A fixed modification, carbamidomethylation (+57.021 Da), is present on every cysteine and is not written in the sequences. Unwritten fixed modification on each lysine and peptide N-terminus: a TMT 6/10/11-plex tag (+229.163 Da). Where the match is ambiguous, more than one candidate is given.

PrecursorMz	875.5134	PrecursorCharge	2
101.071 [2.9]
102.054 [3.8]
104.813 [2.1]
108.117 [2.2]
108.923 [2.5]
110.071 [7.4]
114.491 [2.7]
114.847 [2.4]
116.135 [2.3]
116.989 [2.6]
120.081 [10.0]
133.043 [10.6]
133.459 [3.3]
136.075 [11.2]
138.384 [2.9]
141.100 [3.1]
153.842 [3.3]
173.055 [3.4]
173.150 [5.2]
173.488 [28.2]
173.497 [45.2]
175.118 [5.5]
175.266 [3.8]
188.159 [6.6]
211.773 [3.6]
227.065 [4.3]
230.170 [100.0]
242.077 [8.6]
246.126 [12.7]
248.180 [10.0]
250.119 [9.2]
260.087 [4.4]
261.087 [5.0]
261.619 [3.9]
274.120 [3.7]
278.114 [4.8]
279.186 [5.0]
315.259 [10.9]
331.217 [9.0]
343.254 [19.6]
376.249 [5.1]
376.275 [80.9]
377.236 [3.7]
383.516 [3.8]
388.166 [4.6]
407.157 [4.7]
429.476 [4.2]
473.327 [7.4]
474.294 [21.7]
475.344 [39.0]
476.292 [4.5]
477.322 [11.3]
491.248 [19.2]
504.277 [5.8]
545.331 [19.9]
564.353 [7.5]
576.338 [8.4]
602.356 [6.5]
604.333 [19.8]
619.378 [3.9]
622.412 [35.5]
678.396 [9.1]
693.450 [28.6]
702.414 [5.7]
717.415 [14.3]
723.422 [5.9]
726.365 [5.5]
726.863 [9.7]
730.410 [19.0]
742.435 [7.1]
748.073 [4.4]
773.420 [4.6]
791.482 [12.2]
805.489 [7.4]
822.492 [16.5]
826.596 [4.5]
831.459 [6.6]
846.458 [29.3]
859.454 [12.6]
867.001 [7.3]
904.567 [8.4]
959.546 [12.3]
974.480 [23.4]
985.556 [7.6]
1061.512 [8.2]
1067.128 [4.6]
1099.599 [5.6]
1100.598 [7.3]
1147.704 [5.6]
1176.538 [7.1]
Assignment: TCILEILNSTK
Certainty: 99%
Chemical formula: C71[13C]8H138N16[15N]2O23S | Monoisotopic mass: 1749.0112 Da | Share of listed intensity explained: 36% | Cleavages seen: 10 of 10 | Neutral mass: 1749.012 Da
Labelled peaks: [(376.275, "y1+"), (477.322, "y2+"), (564.353, "y3+"), (678.396, "y4+"), (791.482, "y5+"), (904.567, "y6+"), (331.217, "b1+"), (491.248, "b2+"), (604.333, "b3+"), (717.415, "b4+"), (846.458, "b5+"), (959.546, "b6+"), (576.338, "a3+"), (867.001, "precursor-NH3++"), (102.054, "immonium E"), (133.043, "immonium C(cam)"), (230.170, "intact tag")]

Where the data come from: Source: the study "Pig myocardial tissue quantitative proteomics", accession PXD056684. Biological source: Sus scrofa domesticus. Sample details: strain: Large White; material: myocardial tissue. Digested with trypsin. Tandem mass spectra were obtained on Orbitrap Fusion by means of HCD fragmentation.